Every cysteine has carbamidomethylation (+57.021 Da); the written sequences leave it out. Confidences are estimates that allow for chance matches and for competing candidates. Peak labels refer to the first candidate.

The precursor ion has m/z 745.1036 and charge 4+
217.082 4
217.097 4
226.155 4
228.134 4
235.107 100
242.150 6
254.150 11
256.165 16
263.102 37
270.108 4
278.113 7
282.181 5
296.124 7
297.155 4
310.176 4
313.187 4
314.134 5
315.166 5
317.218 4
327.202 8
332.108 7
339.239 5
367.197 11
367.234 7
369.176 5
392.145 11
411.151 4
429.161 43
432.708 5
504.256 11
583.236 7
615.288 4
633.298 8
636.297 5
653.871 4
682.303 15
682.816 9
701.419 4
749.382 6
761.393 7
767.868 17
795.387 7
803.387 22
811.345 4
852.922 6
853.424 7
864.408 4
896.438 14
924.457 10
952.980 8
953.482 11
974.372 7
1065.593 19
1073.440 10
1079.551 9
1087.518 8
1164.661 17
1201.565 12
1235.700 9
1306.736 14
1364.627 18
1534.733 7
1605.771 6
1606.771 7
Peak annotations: {"y2": 310.176, "y3": 367.197, "y4": 504.256, "y5": 633.298, "y6": 761.393, "y7": 924.457, "y8": 1087.518, "y9": 1201.565, "y10": 1364.627, "y10^2+": 682.816, "y12": 1534.733, "y12^2+": 767.868, "y13": 1605.771, "y13^2+": 803.387, "y14^2+": 852.922, "y15^2+": 896.438, "y16^2+": 952.980, "y19^2+": 1079.551, "b2": 263.102, "b3": 392.145, "b9": 974.372, "b10": 1073.440, "y5-H2O": 615.288, "a2": 235.107, "int(SE)": 217.082, "int(VAG)": 228.134, "int(AGI)": 242.150, "int(PGV)": 254.150, "int(DPG)": 270.108, "int(YN)": 278.113, "int(EPS-H2O)": 296.124, "int(EPS)": 314.134, "int(SVAG)": 315.166, "int(SED)": 332.108, "int(PGVI)": 367.234, "int(DPGV)": 369.176, "int(PSED)": 429.161, "int(PSEDPG)": 583.236, "y14^2+ iso1": 853.424, "y16^2+ iso1": 953.482, "y13 iso1": 1606.771}
Sequence: DFEPSEDPGVISVAGIYNYYKEHGYK
Reliability: near certain, 99%
Modified residues: none; Mass error: +1.2 ppm; Intensity explained: 74%; Cleavages seen: 18 of 25; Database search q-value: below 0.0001; Protein's organism: Aliivibrio salmonicida; Order taken from the database: D1-F2, P4-D7, P8-G9, G15-I16, Y25-K26

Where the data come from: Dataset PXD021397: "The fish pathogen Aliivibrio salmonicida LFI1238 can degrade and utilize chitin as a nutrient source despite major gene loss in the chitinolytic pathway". The sample was prepared from Aliivibrio salmonicida LFI1238. Sample details: strain: LFI1238; medium: minimal medium with 1% beta-chitin as sole carbon source; time: mid-exponential phase. Proteins were cut into peptides with trypsin. The measurements used Q Exactive as the mass spectrometer and HCD for fragmentation.